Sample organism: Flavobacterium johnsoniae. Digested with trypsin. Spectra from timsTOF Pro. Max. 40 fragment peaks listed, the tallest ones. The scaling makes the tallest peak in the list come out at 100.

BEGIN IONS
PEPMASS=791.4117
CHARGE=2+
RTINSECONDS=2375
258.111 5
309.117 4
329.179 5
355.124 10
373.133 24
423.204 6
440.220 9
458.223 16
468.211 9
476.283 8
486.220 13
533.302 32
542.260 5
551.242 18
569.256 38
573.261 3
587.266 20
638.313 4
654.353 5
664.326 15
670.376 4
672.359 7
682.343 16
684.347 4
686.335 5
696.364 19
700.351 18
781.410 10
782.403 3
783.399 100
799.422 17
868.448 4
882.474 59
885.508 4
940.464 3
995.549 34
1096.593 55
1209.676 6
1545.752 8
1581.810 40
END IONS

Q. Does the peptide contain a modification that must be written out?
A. Modifications to report: none.

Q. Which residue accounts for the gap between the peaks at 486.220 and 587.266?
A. The residue matching the gap of 101.046 is threonine (T), residue mass 101.048.

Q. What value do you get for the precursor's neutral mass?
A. That works out to 1580.809 Da: (m/z − 1.00728) × 2.

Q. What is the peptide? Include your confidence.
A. EGADITLVSYGSTLR
Est. probability: 0.99

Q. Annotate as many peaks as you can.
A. {"y4": 476.283, "y5 +G": 533.302, "y6 +Y": 696.364, "y7 +S": 783.399, "y8 +V": 882.474, "y9 +L": 995.549, "y10 +T": 1096.593, "y11 +I": 1209.676, "b3 +EGA": 258.111, "b4 +D": 373.133, "b5 +I": 486.220, "b6 +T": 587.266, "b7 +L": 700.351, "b8 +V": 799.422, "y12-NH3++": 654.353, "b4-H2O": 355.124, "b5-H2O": 468.211, "b6-H2O": 569.256, "b7-H2O": 682.343, "b8-H2O": 781.410, "b9-H2O": 868.448, "a5": 458.223, "a7": 672.359, "prec-H2O++": 782.403, "prec": 1581.810}

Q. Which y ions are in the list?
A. y4, y5, y6, y7, y8, y9, y10 and y11.

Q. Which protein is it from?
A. 3-methyl-2-oxobutanoate dehydrogenase (2-methylpropanoyl-transferring) (BKM63_21700, A0A1J7BMX7), residues 666 to 680; the same sequence is also encoded elsewhere (other genes: 1).

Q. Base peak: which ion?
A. The signal at m/z 783.399 corresponds to y7, namely the last 7 residues (SYGSTLR), charge 1+.

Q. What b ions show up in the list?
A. b3, b4, b5, b6, b7 and b8.